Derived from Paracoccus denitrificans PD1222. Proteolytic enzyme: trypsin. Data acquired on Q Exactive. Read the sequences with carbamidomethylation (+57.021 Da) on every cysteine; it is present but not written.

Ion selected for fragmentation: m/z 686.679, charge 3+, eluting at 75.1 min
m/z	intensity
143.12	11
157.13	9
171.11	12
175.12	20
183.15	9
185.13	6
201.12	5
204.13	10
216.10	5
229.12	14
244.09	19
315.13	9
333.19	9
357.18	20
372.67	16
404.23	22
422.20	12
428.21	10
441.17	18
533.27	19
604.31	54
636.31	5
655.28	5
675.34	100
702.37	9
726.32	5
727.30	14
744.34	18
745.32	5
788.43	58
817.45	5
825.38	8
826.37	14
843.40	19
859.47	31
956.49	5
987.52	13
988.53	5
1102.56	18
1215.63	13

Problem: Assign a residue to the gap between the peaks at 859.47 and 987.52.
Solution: It works out to 128.05, which fits glutamine (Q) (residue mass 128.06).

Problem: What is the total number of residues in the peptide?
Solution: A total of 21 residues.

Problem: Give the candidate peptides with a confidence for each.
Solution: QSGNASQAVLDQAIAAEASAR [99%]

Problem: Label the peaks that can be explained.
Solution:
| m/z | ion |
|---|---|
| 175.12 | y1 |
| 333.19 | y3 |
| 404.23 | y4 |
| 533.27 | y5 |
| 604.31 | y6 |
| 675.34 | y7 |
| 788.43 | y8 |
| 859.47 | y9 |
| 987.52 | y10 |
| 1102.56 | y11 |
| 1215.63 | y12 |
| 216.10 | b2 |
| 744.34 | b8 |
| 843.40 | b9 |
| 956.49 | b10 |
| 441.17 | b5-NH3 |
| 655.28 | b7-H2O |
| 726.32 | b8-H2O |
| 727.30 | b8-NH3 |
| 825.38 | b9-H2O |
| 826.37 | b9-NH3 |
| 143.12 | AV-CO internal |
| 157.13 | AI-CO internal |
| 171.11 | AV internal |
| 185.13 | AI internal |
| 201.12 | LD-CO internal |
| 229.12 | LD internal |
| 244.09 | DQ internal |
| 315.13 | DQA internal |
| 357.18 | LDQ internal |
| 428.21 | LDQA internal |

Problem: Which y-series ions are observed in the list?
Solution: y1, y3, y4, y5, y6, y7, y8, y9, y10, y11 and y12.